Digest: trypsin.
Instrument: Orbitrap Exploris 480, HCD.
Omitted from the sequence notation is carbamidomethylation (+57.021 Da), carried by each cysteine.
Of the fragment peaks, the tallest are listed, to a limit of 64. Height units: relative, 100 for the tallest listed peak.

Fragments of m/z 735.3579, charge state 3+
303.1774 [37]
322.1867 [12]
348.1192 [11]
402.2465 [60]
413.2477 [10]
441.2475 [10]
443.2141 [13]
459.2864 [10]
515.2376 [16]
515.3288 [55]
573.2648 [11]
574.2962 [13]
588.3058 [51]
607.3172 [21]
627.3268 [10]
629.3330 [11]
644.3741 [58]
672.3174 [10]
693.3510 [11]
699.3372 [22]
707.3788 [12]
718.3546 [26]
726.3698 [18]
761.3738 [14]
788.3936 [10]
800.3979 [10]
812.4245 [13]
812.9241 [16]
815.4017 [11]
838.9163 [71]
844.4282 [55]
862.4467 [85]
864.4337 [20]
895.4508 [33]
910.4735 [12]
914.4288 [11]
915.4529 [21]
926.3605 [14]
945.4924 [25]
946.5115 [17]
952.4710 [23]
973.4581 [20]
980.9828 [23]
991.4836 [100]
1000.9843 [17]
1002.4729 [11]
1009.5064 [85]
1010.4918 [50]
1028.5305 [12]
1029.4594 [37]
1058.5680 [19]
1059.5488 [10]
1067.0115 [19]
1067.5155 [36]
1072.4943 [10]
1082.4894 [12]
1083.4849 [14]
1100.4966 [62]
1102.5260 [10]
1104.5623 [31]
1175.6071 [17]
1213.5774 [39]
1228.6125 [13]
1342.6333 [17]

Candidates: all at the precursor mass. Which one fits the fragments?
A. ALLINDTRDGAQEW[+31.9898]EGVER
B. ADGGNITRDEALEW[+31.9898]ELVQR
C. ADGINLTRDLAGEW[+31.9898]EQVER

The peptide is ADGGNITRDEALEW[+31.9898]ELVQR (B).

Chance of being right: 90%
Ions assigned: {"303.18": "y2+", "348.12": "int. EW[+31.9898]", "402.25": "y3+", "443.21": "int. EALE", "515.24": "b10++", "515.33": "y4+", "588.31": "y9++", "644.37": "y5+", "788.39": "y12++", "838.92": "y13++", "844.43": "y6-H2O+", "862.45": "y6+", "895.45": "y14++", "952.47": "y15++", "973.46": "y7-H2O+", "980.98": "y16++", "991.48": "y7+", "1000.98": "y17-NH3++", "1009.51": "y17++", "1029.46": "b10+", "1067.01": "y18++", "1067.52": "y18++ M+1", "1072.49": "a11+", "1082.49": "b11-H2O+", "1083.48": "b11-NH3+", "1100.50": "b11+", "1102.53": "precursor++", "1104.56": "y8+", "1175.61": "y9+", "1213.58": "b12+", "1342.63": "b13+"}